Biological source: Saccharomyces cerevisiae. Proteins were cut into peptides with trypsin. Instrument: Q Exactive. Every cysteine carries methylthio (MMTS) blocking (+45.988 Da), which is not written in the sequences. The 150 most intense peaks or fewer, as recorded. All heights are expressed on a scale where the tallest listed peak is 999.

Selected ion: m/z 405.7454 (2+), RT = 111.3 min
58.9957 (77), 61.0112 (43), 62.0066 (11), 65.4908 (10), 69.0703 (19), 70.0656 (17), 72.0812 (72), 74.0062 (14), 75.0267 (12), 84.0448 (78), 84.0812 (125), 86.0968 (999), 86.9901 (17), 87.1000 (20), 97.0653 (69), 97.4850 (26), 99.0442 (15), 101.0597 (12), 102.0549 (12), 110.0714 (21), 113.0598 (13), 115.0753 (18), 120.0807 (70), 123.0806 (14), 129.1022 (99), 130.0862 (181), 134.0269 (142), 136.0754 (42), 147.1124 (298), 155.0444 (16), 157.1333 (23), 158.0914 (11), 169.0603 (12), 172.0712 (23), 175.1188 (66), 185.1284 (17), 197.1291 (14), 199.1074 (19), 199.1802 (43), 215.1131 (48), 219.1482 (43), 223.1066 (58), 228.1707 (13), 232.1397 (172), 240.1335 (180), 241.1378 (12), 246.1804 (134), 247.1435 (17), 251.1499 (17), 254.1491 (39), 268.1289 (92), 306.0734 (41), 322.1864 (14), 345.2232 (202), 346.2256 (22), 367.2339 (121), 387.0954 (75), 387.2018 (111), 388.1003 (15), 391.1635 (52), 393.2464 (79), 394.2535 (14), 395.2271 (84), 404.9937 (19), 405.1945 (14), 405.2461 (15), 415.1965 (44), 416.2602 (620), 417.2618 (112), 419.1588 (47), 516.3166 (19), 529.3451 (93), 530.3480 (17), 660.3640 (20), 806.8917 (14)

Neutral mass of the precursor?
809.476 Da, which is the difference m/z − 1.00728 multiplied by 2.

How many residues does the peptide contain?
8 amino acid residues.

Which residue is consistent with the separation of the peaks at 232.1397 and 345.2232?
A difference of 113.0835 is observed; it matches leucine or isoleucine (L/I), residue mass 113.0841.

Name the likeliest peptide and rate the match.
[Gln->pyro-Glu]-QGLIALGR (confidence 0.99)

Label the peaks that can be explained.
a1 = 84.04 | L/I immonium = 86.10 | L/I immonium 13C = 87.10 | internal IA-CO = 157.13 | y1-NH3 = 158.09 | b2 = 169.06 | y1 = 175.12 | internal IA = 185.13 | y2-NH3 = 215.11 | y2 = 232.14 | a3 = 254.15 | y3 = 345.22 | y3 13C = 346.23 | a4 = 367.23 | b4 = 395.23 | y4 = 416.26 | y4 13C = 417.26 | y5 = 529.35 | y5 13C = 530.35

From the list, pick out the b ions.
b2 and b4.

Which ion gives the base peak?
At m/z 86.0968: L/I immonium, corresponding to the immonium ion of leucine or isoleucine.

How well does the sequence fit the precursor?
Using the theoretical m/z of 405.7452, one obtains an error of +0.4 ppm.